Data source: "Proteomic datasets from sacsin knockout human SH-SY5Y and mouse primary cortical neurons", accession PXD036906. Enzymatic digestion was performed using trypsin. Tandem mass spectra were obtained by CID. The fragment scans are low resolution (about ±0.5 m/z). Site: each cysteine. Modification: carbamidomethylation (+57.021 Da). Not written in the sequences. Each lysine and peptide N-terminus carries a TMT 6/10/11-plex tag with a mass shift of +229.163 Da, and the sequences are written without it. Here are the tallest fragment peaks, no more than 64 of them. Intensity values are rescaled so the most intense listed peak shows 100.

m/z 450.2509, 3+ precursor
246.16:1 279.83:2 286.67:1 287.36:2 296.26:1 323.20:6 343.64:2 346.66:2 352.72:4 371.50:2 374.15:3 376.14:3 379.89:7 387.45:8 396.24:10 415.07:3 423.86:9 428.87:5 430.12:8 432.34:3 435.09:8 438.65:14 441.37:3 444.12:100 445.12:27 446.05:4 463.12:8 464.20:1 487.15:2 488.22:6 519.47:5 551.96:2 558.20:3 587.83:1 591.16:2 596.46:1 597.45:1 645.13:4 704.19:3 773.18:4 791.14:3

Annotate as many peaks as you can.
558.20  y(5)
645.13  y(6)
323.20  y(6)^2
704.19  b(5)
352.72  b(5)^2
791.14  b(6)
396.24  b(6)^2
488.22  b(8)^2
444.12  precursor-H2O^3

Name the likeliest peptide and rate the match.
TASTNSIAQAR [almost certain]

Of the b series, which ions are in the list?
b5, b6 and b8.

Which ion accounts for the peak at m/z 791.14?
That's b(6) at m/z 791.14, in other words the first 6 residues (TASTNS), charge 1+.

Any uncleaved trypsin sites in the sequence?
No.

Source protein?
Guanine nucleotide-binding protein G(I)/G(S)/G(O) subunit gamma-12 (Gng12, Q9DAS9), residues 5 to 15.